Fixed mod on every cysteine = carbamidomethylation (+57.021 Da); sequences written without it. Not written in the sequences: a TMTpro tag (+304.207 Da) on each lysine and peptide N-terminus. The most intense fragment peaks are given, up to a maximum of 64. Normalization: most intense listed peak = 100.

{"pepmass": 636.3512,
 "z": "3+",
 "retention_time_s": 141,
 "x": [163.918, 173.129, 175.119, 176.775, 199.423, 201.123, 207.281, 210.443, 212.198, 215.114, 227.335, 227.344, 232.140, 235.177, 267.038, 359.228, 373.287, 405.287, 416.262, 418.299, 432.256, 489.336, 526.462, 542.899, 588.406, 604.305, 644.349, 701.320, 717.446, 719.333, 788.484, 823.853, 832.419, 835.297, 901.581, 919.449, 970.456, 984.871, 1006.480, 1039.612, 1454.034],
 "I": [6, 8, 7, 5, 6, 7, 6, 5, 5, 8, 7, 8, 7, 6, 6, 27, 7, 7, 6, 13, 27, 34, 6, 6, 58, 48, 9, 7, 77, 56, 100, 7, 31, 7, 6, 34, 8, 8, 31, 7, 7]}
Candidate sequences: {"LAVEALSSLDGDLSGR": "99%"}
PTMs: only the fixed ones
Molecular formula: C75[13C]7H140N20[15N]2O29
Calculated mass: 1906.0332 Da
Error: -0.8 ppm
Matched intensity: 76%
Backbone bonds with an ion: 13 of 15
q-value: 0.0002
Protein: Creatine kinase B-type (Ckb, P07335)
Location: 157-172
Protein's organism: Rattus norvegicus
Precursor neutral mass: 1906.032 Da
Residues the ladder does not order: G11-D12, L13-S14
Labelled peaks:
* 175.12 = y1 +R
* 232.14 = y2 +G
* 432.26 = y4 +LS
* 604.31 = y6 +GD
* 719.33 = y7 +D
* 832.42 = y8 +L
* 919.45 = y9 +S
* 1006.48 = y10 +S
* 418.30 = b1 +L
* 489.34 = b2 +A
* 588.41 = b3 +V
* 717.45 = b4 +E
* 788.48 = b5 +A
* 215.11 = y2-NH3
* 701.32 = y7-H2O
* 173.13 = int LS-CO
* 201.12 = int LS

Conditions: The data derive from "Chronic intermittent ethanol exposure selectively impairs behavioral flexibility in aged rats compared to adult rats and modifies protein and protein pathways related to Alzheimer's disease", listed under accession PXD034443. The sample material stems from Rattus norvegicus. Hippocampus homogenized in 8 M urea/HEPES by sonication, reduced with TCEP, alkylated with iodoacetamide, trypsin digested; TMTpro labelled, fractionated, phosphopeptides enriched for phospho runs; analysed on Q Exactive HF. Sample details: material: hippocampus; time: young adult (8 weeks old at start); tmt mix: ethanol gavage and water gavage rats; fraction: 3. Peptides were produced with trypsin as the protease. The instrument in this experiment was Q Exactive HF.